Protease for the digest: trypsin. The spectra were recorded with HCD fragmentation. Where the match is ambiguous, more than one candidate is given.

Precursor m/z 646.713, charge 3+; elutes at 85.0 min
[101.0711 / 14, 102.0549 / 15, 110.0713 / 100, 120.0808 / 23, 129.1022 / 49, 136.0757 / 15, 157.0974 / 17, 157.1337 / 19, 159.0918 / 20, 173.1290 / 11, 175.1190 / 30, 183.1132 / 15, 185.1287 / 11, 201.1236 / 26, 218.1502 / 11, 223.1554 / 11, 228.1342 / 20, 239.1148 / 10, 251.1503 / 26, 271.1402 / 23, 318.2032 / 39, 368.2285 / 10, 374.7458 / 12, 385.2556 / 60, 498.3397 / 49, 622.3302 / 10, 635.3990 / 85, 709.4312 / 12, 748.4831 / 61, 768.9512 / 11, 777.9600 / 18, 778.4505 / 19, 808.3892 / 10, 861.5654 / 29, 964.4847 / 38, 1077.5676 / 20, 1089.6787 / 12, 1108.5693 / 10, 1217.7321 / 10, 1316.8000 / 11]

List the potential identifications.
(carb)-INLHTVQDLLLHLPLR
Assignment confidence: highly likely
Alternative assignments: -

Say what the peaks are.
175.1190 [y1]; 385.2556 [y3]; 498.3397 [y4]; 635.3990 [y5]; 318.2032 [y5^2+]; 748.4831 [y6]; 374.7458 [y6^2+]; 861.5654 [y7]; 1089.6787 [y9]; 1217.7321 [y10]; 1316.8000 [y11]; 709.4312 [y12^2+]; 777.9600 [y13^2+]; 157.0974 [b1]; 271.1402 [b2]; 622.3302 [b5]; 964.4847 [b8]; 1077.5676 [b9]; 368.2285 [y3-NH3]; 768.9512 [y13-H2O^2+]; 129.1022 [a1]; 173.1290 [int(TV-CO)]; 183.1132 [int(TV-H2O)]; 201.1236 [int(TV)]; 223.1554 [int(LH-CO)]; 228.1342 [int(NL)]; 239.1148 [int(HT)]; 251.1503 [int(LH)]; 101.0711 [imm(Q)]; 110.0713 [imm(H)]

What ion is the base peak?
Ion: imm(H). m/z: 110.0713. Corresponds to the immonium ion of histidine.